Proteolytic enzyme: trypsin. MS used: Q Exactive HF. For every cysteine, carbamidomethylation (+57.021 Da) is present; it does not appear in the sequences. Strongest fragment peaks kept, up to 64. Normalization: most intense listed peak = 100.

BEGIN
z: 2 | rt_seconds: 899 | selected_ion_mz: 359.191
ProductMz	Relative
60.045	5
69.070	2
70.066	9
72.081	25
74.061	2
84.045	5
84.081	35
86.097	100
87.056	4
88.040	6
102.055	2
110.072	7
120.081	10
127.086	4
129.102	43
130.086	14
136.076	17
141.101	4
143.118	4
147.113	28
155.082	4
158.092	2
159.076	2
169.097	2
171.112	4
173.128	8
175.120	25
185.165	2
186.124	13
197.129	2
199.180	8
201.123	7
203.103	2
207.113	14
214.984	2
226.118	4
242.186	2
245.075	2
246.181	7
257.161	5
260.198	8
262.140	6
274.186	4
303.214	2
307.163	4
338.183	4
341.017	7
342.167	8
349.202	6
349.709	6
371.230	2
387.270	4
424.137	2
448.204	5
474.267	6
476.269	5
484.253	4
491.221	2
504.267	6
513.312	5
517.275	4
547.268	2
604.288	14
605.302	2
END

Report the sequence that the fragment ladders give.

Converting the precursor at m/z 359.191 (2+) to neutral mass gives 716.367 Da.

y series, reading in from the C-terminus, initial value water plus a proton (19.018):
y1 147.113: +128.095 = K
y2 262.140: +115.027 = D
y(n) 448.204: +186.064 = a gap that could be W, or A + D, or E + G
y(n) 547.268: +99.064 = V
y(n) 604.288: +57.020 = G
Intact peptide (MH+) less the final y ion: 113.09 = L/I

These singly charged ions give only part of the sequence: LGV{186.064}DK. Mass does not tell L from I, so L stands for either.

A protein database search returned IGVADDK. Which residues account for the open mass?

186.064 Da is AD, whose residues add up to 186.064.
Calculated mass 716.370 Da; observed 716.367 Da.

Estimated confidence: 98%
What each peak is: [(147.113, "y1+"), (262.140, "y2+"), (448.204, "y4+"), (547.268, "y5+"), (604.288, "y6+"), (171.112, "b2+"), (129.102, "y1-H2O+"), (130.086, "y1-NH3+"), (143.118, "a2+"), (242.186, "a3+"), (72.081, "imm. V"), (84.081, "imm. K-NH3"), (86.097, "imm. L/I"), (88.040, "imm. D")]